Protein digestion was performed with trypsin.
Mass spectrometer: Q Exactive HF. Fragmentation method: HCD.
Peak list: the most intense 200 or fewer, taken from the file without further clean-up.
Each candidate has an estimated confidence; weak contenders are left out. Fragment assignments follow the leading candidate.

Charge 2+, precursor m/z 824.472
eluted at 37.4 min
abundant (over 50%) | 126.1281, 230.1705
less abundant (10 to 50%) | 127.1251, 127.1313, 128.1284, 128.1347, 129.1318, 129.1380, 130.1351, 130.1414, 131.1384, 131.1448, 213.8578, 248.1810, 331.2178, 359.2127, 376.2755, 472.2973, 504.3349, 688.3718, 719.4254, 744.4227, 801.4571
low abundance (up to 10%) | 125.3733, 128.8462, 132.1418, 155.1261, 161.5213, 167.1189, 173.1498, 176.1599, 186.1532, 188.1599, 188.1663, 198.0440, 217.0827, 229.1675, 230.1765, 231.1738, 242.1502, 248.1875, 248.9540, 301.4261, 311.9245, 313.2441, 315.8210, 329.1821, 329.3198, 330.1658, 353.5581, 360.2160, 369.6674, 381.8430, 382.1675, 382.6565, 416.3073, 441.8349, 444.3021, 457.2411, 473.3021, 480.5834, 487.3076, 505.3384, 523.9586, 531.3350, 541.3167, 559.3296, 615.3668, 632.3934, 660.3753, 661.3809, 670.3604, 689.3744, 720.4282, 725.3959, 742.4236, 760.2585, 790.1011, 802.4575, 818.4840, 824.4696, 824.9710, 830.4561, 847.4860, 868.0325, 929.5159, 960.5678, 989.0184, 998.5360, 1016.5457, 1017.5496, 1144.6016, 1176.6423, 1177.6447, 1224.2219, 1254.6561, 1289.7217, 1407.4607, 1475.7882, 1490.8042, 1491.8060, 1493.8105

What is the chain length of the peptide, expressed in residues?
The peptide is 10 residues long.

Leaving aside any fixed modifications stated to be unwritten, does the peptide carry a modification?
Yes. Modification(s): a TMT 6/10/11-plex tag on the N-terminus and a TMT 6/10/11-plex tag on K10.

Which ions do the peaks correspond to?
376.2755 -> y1, 504.3349 -> y2, 632.3934 -> y3, 719.4254 -> y4, 847.4860 -> y5, 960.5678 -> y6, 1176.6423 -> y8, 1289.7217 -> y9, 359.2127 -> b1, 472.2973 -> b2, 559.3296 -> b3, 688.3718 -> b4, 801.4571 -> b5, 929.5159 -> b6, 1016.5457 -> b7, 1144.6016 -> b8, 487.3076 -> y2-NH3, 615.3668 -> y3-NH3, 830.4561 -> y5-NH3, 541.3167 -> b3-H2O, 670.3604 -> b4-H2O, 998.5360 -> b7-H2O, 1254.6561 -> b9-H2O, 331.2178 -> a1, 444.3021 -> a2, 531.3350 -> a3, 660.3753 -> a4, 824.4696 -> precursor 2+, 217.0827 -> internal SE, 242.1502 -> internal LQ, 329.1821 -> internal LQS, 330.1658 -> internal ISE, 457.2411 -> internal LQSQ, 230.1705 -> intact tag, 126.1281 -> reporter ion, 127.1251 -> reporter ion, 127.1313 -> reporter ion, 128.1284 -> reporter ion, 128.1347 -> reporter ion, 129.1318 -> reporter ion, 129.1380 -> reporter ion, 130.1351 -> reporter ion, 130.1414 -> reporter ion, 131.1384 -> reporter ion, 131.1448 -> reporter ion, 132.1418 -> reporter ion iso1, 231.1738 -> intact tag iso1, 360.2160 -> b1 iso1, 473.3021 -> b2 iso1, 505.3384 -> y2 iso1, 661.3809 -> a4 iso1, 689.3744 -> b4 iso1, 720.4282 -> y4 iso1, 802.4575 -> b5 iso1, 824.9710 -> precursor 2+ iso1, 1017.5496 -> b7 iso1, 1177.6447 -> y8 iso1

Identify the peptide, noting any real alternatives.
[TMT6plex]-EISELQSQQK[TMT6plex] [very strong, 99%]

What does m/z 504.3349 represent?
At m/z 504.3349 the ion is y2, which denotes the last 2 residues (QK), charge 1+.